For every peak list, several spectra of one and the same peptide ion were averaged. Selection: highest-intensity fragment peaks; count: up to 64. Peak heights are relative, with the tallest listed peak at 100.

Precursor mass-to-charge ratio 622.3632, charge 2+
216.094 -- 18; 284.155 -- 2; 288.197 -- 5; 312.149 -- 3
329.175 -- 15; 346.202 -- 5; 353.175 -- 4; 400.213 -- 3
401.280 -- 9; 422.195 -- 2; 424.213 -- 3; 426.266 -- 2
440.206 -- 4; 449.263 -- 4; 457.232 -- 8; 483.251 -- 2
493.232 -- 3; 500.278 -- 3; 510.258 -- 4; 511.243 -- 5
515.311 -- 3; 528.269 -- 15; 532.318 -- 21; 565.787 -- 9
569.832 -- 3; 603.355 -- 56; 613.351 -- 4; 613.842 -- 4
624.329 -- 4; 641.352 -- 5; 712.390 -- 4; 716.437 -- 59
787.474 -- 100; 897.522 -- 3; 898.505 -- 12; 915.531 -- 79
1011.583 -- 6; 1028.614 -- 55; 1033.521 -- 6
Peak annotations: 288.197 (y2+ +LR); 401.280 (y3+ +L); 532.318 (y4+ +M); 603.355 (y5+ +A); 716.437 (y6+ +L); 787.474 (y7+ +A); 915.531 (y8+ +Q); 1028.614 (y9+ +L); 216.094 (b2+ +SQ); 329.175 (b3+ +L); 457.232 (b4+ +Q); 528.269 (b5+ +A); 641.352 (b6+ +L); 712.390 (b7+ +A); 898.505 (y8-NH3+); 1011.583 (y9-NH3+); 312.149 (b3-NH3+); 440.206 (b4-NH3+); 510.258 (b5-H2O+); 511.243 (b5-NH3+); 624.329 (b6-NH3+); 500.278 (a5+); 613.351 (precursor-H2O++); 613.842 (precursor-NH3++); 426.266 (LQAL internal)
Possible peptides:
1. SQLQALAMLLR (0.99)
PTMs: none

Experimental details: The sample was prepared from Zea mays. Fragmentation method: CID.